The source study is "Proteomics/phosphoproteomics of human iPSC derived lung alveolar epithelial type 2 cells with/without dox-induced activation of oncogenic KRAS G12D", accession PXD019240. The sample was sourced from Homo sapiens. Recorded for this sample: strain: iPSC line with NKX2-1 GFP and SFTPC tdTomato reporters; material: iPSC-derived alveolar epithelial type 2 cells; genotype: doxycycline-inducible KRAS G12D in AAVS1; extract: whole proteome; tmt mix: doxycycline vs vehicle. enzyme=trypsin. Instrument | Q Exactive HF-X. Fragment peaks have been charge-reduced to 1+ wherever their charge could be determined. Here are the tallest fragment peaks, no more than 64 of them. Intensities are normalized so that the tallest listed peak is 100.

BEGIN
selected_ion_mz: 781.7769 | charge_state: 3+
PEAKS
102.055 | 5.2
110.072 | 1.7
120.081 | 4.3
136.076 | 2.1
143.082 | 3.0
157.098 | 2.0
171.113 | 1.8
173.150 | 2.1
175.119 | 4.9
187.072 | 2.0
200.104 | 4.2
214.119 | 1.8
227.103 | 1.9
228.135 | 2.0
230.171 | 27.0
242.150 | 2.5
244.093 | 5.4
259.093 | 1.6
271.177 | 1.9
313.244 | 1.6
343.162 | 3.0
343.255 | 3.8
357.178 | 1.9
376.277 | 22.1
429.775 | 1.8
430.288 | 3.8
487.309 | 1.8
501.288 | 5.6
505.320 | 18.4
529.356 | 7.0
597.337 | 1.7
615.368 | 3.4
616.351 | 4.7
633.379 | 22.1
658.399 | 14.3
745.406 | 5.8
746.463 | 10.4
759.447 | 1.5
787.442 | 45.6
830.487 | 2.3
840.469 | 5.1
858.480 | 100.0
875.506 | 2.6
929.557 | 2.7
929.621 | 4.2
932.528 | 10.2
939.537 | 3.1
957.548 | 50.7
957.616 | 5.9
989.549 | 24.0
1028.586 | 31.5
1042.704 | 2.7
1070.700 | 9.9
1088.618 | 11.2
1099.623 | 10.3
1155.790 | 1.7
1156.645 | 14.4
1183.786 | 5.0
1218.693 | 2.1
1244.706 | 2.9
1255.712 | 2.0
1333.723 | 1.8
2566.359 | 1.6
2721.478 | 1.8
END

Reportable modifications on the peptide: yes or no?
Yes, a TMT 6/10/11-plex tag on the N-terminus and a TMT 6/10/11-plex tag on K19.

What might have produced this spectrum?
[TMT6plex]-LSVEEAVAAGVVGGEIQEK[TMT6plex] (0.99)

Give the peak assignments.
y1+ 376.277 | y2+ 505.320 | y3+ 633.379 | y4+ 746.463 | y5+ 875.506 | y6+ 932.528 | y7+ 989.549 | y8+ 1088.618 | y10+ 1244.706 | b1+ 343.255 | b2+ 430.288 | b3+ 529.356 | b4+ 658.399 | b5+ 787.442 | b6+ 858.480 | b7+ 957.548 | b8+ 1028.586 | b9+ 1099.623 | b10+ 1156.645 | b11+ 1255.712 | y2-H2O+ 487.309 | y3-H2O+ 615.368 | y3-NH3+ 616.351 | b6-H2O+ 840.469 | b7-H2O+ 939.537 | a5+ 759.447 | a6+ 830.487 | a7+ 929.557 | int(AA) 143.082 | int(GV) 157.098 | int(AV) 171.113 | int(GE) 187.072 | int(AAG) 200.104 | int(VGG) 214.119 | int(AGV) 228.135 | int(IQ) 242.150 | int(GGE) 244.093 | int(EE) 259.093 | int(VGGE) 343.162 | int(GGEI) 357.178 | imm(E) 102.055 | intact tag 230.171

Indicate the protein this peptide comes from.
Epiplakin (EPPK1, P58107), residues 2281 to 2299.

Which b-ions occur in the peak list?
b1, b2, b3, b4, b5, b6, b7, b8, b9, b10 and b11.